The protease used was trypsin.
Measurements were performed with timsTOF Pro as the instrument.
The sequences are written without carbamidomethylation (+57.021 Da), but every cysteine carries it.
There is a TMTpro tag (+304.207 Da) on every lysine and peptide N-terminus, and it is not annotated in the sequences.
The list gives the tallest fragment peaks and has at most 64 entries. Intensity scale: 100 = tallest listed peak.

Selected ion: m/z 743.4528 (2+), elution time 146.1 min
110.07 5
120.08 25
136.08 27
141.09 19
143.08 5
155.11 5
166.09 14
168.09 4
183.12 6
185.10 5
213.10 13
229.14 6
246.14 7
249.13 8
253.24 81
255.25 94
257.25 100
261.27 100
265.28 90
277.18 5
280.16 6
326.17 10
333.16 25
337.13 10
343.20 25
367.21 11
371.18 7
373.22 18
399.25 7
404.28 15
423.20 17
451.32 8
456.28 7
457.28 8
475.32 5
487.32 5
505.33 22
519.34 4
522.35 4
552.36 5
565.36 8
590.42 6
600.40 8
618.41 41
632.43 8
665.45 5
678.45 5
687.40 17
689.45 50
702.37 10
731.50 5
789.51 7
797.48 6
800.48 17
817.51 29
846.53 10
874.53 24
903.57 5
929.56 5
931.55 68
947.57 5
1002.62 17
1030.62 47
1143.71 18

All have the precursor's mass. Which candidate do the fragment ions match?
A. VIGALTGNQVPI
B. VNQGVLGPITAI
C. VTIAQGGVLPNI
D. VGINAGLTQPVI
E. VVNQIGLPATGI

C: VTIAQGGVLPNI.

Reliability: 0.99
Annotated peaks: 246.14 is y2, 343.20 is y3, 456.28 is y4, 404.28 is b1, 505.33 is b2, 618.41 is b3, 689.45 is b4, 817.51 is b5, 874.53 is b6, 931.55 is b7, 1030.62 is b8, 1143.71 is b9, 326.17 is y3-NH3, 487.32 is b2-H2O, 600.40 is b3-H2O, 800.48 is b5-NH3, 590.42 is a3, 789.51 is a5, 1002.62 is a8